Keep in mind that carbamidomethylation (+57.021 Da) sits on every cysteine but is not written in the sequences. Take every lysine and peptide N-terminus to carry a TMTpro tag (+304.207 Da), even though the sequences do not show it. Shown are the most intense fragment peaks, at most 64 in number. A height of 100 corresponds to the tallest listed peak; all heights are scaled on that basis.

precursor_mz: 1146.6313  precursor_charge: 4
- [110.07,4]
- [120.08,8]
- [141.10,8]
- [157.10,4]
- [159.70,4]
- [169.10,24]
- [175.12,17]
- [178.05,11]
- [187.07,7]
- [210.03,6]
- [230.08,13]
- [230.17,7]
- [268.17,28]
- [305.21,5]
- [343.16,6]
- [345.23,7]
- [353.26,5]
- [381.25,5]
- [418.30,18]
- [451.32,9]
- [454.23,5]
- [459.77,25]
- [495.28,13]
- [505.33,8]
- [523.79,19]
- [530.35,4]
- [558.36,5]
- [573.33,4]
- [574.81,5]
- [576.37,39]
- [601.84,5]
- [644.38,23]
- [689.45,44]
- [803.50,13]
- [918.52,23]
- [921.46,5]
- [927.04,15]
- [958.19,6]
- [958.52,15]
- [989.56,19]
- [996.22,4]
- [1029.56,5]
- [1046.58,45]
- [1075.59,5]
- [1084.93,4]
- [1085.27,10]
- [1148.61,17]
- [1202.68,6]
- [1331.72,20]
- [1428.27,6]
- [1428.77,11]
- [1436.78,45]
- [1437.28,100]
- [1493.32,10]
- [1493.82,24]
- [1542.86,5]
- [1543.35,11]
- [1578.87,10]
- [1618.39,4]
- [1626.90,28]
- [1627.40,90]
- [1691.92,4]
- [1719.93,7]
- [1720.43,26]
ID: ISAINDAGVGEPAVIPNVEIVEKEVAPDFELDAELRR
P(correct): 99%
Competing matches: none found
Mods: only the fixed ones
Error: +4.0 ppm
Organism: Mus musculus
Neutral mass: 4582.496 Da
Labelled peaks: 120.08 [F immonium], 141.10 [int PA-CO], 157.10 [int GV], 169.10 [int PA], 175.12 [y1], 187.07 [int DA], 230.08 [int ND], 268.17 [int PAV], 305.21 [cleaved tag], 343.16 [int IND], 381.25 [int PAVI], 418.30 [b1], 454.23 [y11 3+], 505.33 [b2], 558.36 [b3-H2O], 574.81 [y9 2+], 576.37 [b3], 644.38 [y5], 689.45 [b4], 803.50 [b5], 918.52 [b6], 958.19 [y22 3+], 958.52 [y22 3+ 13C], 989.56 [b7], 1029.56 [b8-NH3], 1046.58 [b8], 1084.93 [y26 3+], 1085.27 [y26 3+ 13C], 1148.61 [y9], 1202.68 [b10], 1331.72 [b11], 1428.27 [y22-NH3 2+], 1428.77 [b12], 1436.78 [y22 2+], 1437.28 [y22 2+ 13C], 1493.32 [y23 2+], 1493.82 [y23 2+ 13C], 1542.86 [y24 2+], 1543.35 [y24 2+ 13C], 1618.39 [y26-NH3 2+], 1626.90 [y26 2+], 1627.40 [y26 2+ 13C], 1719.93 [y28 2+], 1720.43 [y28 2+ 13C]

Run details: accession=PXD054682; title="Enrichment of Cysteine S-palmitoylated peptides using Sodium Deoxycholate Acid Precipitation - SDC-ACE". Species listed for the study: Acyrthosiphon pisum and Mus musculus. The sample: material: tissue membrane protein fraction (pooled TMT mix of six tissues); tmt channels: kidney, heart, brain, liver, brown adipose tissue, white adipose tissue (2 replicates each), tissue mixture; extract: SDC-ACE enriched de-palmitoylated peptides; method: TMTpro labelling, high pH RP fractionation, Orbitrap Exploris 480, HCD; fraction: high pH fraction 04. Proteins were proteolysed with trypsin. Fragmentation: HCD.